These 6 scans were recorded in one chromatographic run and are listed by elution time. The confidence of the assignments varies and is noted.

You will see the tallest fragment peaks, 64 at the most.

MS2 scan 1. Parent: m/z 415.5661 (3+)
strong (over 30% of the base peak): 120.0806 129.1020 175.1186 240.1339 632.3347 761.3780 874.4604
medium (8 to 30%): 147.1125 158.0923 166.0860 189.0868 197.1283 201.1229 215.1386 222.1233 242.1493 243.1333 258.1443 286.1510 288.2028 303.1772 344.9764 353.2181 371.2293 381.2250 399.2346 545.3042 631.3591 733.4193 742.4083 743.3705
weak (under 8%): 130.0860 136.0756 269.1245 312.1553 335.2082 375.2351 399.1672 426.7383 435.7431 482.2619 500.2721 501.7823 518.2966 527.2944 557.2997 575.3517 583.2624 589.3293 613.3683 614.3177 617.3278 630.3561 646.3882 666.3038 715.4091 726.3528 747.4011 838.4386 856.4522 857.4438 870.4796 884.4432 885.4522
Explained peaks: y1 175.1186; y7 874.4604; y6 761.3780; internal-EK-H2O 240.1339; y5 632.3347; y2 303.1772; y2-NH3 286.1510; a2 215.1386; internal-IQ 242.1493; y3-NH3 399.2346; y4 545.3042; b3 371.2293; b3-H2O 353.2181; y6-H2O 743.3705; b2 243.1333; y1-NH3 158.0923; internal-EK 258.1443; y8++ 501.7823; y7-H2O 856.4522; y9-H2O++ 557.2997; internal-EKLE 500.2721; y4-H2O 527.2944
Candidate sequences:
1. IEKLESEIQR (very strong)
Bond coverage: 7 of 9
Residues the ladder does not order: I1-E2, E7-I8

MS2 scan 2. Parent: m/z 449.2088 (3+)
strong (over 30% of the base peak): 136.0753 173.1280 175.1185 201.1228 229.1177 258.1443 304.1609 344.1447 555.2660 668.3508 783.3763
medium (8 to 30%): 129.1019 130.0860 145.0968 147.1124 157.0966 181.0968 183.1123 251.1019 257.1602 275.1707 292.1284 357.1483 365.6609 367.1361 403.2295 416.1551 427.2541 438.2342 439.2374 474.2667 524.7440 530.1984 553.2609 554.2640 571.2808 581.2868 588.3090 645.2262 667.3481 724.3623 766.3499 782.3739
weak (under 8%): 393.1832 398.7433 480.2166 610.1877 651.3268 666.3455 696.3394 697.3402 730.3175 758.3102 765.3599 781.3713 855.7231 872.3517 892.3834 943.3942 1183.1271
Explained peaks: y1 175.1185; Imm-Y 136.0753; y2 304.1609; b5 645.2262; a2 251.1019; y5 588.3090; y4 474.2667; y3 403.2295; internal-HND 367.1361; b3 416.1551; y5-NH3 571.2808; b4 530.1984; internal-HNDL 480.2166; b6 758.3102; a6 730.3175; b7 872.3517; b8 943.3942
Candidate sequences:
1. DYHNDLNAVER (very strong)
Bond coverage: 8 of 10
Residues the ladder does not order: D1-H3

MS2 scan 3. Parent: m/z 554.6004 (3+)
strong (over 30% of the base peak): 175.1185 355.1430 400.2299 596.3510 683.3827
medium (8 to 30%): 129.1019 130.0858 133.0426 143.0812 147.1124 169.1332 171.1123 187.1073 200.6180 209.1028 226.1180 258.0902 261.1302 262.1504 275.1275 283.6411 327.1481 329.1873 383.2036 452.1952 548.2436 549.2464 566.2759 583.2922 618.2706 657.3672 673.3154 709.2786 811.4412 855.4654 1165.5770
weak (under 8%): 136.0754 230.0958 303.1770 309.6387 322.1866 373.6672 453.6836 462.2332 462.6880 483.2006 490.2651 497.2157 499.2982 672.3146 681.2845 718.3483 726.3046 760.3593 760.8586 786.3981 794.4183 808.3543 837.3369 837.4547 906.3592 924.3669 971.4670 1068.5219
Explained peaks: y5 596.3510; y3 400.2299; internal-PPC[Carbamidomethyl] 355.1430; y6 683.3827; y1 175.1185; y10++ 583.2922; internal-PPC[Carbamidomethyl]P 452.1952; internal-PPC[Carbamidomethyl]PPC[Carbamidomethyl] 709.2786; y3-NH3 383.2036; y7 811.4412; Imm-C(cam) 133.0426; b2 143.0812; internal-PC[Carbamidomethyl] 258.0902; internal-PQ 226.1180; internal-PPC[Carbamidomethyl]PP 549.2464; y10 1165.5770; b7-H2O 673.3154; y3++ 200.6180; y4 499.2982; internal-PC[Carbamidomethyl]-CO 230.0958; internal-PPC[Carbamidomethyl]Q 483.2006; y9 1068.5219; b5 497.2157; y8 971.4670; y2 303.1770; y7-NH3 794.4183; y13++ iso1 760.8586; y13++ 760.3593
Candidate sequences:
1. AAPPC[Carbamidomethyl]PPC[Carbamidomethyl]QSPVPQR (very strong)
Bond coverage: 11 of 14
Residues the ladder does not order: P3-C5

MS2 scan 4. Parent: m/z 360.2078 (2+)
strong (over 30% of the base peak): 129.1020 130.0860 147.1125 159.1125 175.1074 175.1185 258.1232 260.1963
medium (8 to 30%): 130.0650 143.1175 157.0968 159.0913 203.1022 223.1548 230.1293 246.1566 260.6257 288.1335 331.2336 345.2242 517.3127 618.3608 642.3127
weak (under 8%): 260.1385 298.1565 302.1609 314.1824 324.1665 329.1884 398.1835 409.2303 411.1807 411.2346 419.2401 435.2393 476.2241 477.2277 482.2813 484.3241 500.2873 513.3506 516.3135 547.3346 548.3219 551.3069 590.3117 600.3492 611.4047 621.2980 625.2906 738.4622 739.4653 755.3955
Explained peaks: no assignments
Candidate sequences: no peptide assigned

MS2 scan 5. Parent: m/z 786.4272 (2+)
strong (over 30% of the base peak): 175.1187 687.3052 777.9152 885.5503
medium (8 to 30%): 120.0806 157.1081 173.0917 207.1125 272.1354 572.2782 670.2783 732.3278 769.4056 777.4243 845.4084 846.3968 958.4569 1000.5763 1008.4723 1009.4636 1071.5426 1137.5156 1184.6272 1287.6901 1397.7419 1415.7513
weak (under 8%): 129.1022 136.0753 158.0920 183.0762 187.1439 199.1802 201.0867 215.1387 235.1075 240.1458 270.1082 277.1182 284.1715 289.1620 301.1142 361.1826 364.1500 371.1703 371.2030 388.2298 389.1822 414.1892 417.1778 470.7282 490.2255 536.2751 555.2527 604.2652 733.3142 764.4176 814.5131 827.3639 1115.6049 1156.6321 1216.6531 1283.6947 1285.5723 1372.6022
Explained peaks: precursor-NH3++ 777.9152; y8 885.5503; y1 175.1187; b6 687.3052; y9 1000.5763; b5 572.2782; b10 1071.5426; y1-H2O 157.1081; b9 958.4569; b13 1397.7419; y13 1415.7513; b11 1184.6272; precursor-H2O++ 777.4243; y2-NH3 272.1354; y12 1287.6901; b6-NH3 670.2783; internal-AT 173.0917; b5-NH3 555.2527; b9-H2O++ 470.7282; b8-H2O 827.3639; a11 1156.6321; y3-NH3 371.2030; b10++ 536.2751; y11 1216.6531; y10 1115.6049; y1-NH3 158.0920; y2 289.1620; b12 1283.6947; b8-H2O++ 414.1892; y3 388.2298; y7 814.5131
Candidate sequences:
1. RQATDDASLLIVNR (very strong)
Bond coverage: 12 of 13
Residues the ladder does not order: S8-L9

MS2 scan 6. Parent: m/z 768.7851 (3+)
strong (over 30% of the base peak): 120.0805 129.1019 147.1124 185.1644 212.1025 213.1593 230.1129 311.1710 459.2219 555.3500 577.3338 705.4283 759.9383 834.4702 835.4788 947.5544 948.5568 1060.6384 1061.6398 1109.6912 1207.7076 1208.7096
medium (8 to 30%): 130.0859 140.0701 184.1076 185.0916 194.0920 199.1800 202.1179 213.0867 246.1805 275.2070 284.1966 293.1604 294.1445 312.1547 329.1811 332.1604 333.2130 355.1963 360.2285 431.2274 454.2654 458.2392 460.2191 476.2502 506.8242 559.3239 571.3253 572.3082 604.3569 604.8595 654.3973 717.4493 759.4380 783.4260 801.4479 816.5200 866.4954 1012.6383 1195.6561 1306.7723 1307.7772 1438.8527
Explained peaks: b9-H2O iso1 948.5568; b9-H2O 947.5544; y10++ 555.3500; y1-H2O 129.1019; y1 147.1124; a2 185.1644; y10 1109.6912; b2 213.1593; y9 1012.6383; y2 275.2070; y1-NH3 130.0859; internal-PEK 355.1963; y6 717.4493; y9++ 506.8242; b3 284.1966; b8 866.4954; b11 1195.6561; y7 816.5200; internal-PEKV 454.2654; y13 1438.8527
Candidate sequences:
1. VLAEPEKVVTEPPVVTLLDKK (strong)
Bond coverage: 9 of 20
Residues the ladder does not order: V1-L2, E4-V8, V9-E11, P13-V14, T16-D19

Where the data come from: The study's record names Homo sapiens and Mus musculus. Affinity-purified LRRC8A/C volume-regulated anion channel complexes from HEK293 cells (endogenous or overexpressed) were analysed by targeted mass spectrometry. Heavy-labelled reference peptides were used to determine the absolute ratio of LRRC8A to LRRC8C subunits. Proteins were digested with trypsin. Spectra were acquired on Orbitrap Exploris 480.